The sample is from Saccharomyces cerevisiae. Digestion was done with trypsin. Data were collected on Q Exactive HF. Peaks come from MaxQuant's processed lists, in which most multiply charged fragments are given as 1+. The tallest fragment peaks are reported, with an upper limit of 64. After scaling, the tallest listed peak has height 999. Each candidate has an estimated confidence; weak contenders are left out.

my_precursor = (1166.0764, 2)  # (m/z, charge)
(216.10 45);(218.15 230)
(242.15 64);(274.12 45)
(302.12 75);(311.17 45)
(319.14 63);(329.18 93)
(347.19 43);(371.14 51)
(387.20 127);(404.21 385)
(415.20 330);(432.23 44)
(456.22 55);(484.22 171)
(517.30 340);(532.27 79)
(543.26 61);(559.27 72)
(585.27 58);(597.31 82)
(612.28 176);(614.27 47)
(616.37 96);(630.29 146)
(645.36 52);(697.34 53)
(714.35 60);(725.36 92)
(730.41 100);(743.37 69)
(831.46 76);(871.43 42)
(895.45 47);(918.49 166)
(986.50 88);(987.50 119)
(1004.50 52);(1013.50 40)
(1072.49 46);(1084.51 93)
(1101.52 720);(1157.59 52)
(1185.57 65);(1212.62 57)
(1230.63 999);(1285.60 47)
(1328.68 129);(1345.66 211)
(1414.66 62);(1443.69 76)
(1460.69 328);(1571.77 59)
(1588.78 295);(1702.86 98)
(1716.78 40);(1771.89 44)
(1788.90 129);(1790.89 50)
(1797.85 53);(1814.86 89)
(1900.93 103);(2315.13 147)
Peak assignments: none
Ranking: no confident match
Measured neutral mass: 2330.138 Da